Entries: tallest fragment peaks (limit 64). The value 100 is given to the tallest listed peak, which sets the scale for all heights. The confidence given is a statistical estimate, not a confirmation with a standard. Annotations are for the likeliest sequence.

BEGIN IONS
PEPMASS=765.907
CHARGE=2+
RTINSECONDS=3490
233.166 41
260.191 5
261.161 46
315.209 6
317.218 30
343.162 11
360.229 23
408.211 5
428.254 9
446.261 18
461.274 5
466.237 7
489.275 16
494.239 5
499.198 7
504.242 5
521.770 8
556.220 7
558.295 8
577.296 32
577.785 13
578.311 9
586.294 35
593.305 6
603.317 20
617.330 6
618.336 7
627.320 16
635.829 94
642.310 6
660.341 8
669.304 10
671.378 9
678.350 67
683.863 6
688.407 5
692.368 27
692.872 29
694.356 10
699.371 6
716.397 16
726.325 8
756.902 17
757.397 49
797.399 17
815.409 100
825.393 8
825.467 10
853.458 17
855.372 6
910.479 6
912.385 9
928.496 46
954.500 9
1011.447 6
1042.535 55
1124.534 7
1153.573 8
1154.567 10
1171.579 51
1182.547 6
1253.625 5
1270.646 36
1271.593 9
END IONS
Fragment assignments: 233.166 a2+, 261.161 b2+, 317.218 y3+, 343.162 internal VEN, 360.229 b3+, 408.211 y7++, 428.254 y4-H2O+, 446.261 y4+, 461.274 a4+, 489.275 b4+, 494.239 internal ENLH, 499.198 internal HTME, 521.770 y9++, 577.296 y5+, 577.785 y10-NH3++, 586.294 y10++, 603.317 b5+, 627.320 y11-NH3++, 635.829 y11++, 660.341 y6-H2O+, 678.350 y6+, 683.863 y12-NH3++, 688.407 a6+, 692.368 y12++, 692.872 y12++ isotope, 699.371 b6-NH3+, 716.397 b6+, 756.902 prec-H2O++, 757.397 prec-NH3++, 797.399 y7-H2O+, 815.409 y7+, 825.467 a7+, 853.458 b7+, 910.479 y8-H2O+, 928.496 y8+, 954.500 b8+, 1042.535 y9+, 1153.573 y10-H2O+, 1154.567 y10-NH3+, 1171.579 y10+, 1253.625 y11-NH3+, 1270.646 y11+, 1271.593 b11+
Best candidate: FLVENLHTMEGLK
Confidence in the match: confident, 99%
Modified residues: none; Molecular formula: C69H111N17O20S; Calculated monoisotopic mass: 1529.7912 Da; Explained intensity: 87%; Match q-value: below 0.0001; Observed mass: 1529.799 Da

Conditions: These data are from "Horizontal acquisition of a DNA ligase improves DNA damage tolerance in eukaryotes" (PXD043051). The specimen is from Adineta vaga. Conditions of this sample: material: whole animal soluble protein extract. Protease used: trypsin. Measured on timsTOF Pro.